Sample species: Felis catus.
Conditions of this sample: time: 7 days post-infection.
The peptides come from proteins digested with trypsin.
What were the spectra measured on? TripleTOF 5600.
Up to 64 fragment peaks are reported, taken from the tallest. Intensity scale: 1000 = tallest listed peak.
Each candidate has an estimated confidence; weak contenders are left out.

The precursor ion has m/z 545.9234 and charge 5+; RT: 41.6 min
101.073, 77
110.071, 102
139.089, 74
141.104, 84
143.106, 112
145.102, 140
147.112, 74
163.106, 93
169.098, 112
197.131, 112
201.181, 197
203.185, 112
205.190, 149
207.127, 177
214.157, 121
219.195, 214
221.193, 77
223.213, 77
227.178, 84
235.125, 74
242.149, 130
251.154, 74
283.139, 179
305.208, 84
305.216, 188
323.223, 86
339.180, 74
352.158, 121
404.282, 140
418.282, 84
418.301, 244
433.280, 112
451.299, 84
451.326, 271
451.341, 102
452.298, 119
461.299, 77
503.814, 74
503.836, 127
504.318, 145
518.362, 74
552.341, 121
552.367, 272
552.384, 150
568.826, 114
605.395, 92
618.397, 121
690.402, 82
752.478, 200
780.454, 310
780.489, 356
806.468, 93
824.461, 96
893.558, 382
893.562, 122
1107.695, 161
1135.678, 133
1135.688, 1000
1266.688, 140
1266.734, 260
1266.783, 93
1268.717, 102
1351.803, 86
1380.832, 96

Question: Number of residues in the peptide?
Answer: A total of 19 residues.

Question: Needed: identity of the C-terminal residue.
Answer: Residue: lysine (K).

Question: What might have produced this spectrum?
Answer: [iTRAQ8plex]-LQPHLLEMLIQLPANSATK[iTRAQ8plex]
Reliability: 0.99

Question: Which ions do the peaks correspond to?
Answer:
mz,ion
451.326,y1
552.367,y2
824.461,y5
418.301,b1
780.454,b4
893.558,b5
503.814,b6 2+
1135.678,b7
1266.734,b8
690.402,b9 2+
605.395,y3-H2O
806.468,y5-H2O
518.362,a2
752.478,a4
283.139,int(PAN)
110.071,immonium H

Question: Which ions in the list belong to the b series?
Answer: b1, b4, b5, b6, b7, b8 and b9.

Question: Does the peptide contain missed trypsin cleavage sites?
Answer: No.

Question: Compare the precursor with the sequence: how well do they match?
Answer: Since the calculated m/z is 545.9237, the error works out to -0.6 ppm.

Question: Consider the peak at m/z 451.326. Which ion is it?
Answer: m/z 451.326 is labelled y1, which refers to the last residue (K), charge 1+.